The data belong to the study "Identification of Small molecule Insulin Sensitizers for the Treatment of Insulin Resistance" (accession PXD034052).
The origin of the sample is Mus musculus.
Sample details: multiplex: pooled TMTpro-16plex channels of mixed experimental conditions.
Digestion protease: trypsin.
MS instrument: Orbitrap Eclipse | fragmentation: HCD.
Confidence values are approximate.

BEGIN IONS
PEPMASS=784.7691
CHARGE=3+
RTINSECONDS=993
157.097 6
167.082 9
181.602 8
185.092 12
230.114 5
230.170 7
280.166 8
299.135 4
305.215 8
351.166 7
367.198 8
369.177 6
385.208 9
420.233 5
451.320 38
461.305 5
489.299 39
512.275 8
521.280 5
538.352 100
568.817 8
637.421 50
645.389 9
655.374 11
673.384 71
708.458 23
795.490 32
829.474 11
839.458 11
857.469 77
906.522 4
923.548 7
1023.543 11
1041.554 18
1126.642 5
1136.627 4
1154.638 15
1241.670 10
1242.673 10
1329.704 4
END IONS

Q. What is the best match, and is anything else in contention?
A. [TMTpro]-PSPSPSPSLSSTQSAVSK[TMTpro], probability 99%

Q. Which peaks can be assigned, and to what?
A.
538.352,y2
857.469,b6
673.384,b4
637.421,y3
489.299,b2
451.320,y1
795.490,y5
708.458,y4
1041.554,b8
1154.638,b9
185.092,internal SP
655.374,b4-H2O
839.458,b6-H2O
1023.543,b8-H2O
829.474,a6
1242.673,b10 isotope
1241.670,b10
385.208,internal SPSL
167.082,internal SP-H2O
645.389,a4
305.215,cleaved tag
923.548,y6
369.177,internal SPSP
157.097,internal SP-CO
1126.642,a9
230.114,internal TQ
461.305,a2
1136.627,b9-H2O
906.522,y6-NH3

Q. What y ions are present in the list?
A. y1, y2, y3, y4, y5 and y6.

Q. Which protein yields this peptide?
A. NADH dehydrogenase [ubiquinone] iron-sulfur protein 7, mitochondrial (Ndufs7, Q9DC70), residues 36 to 53.

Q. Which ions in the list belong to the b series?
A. b2, b4, b6, b8, b9 and b10.

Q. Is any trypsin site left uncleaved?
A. Zero missed sites.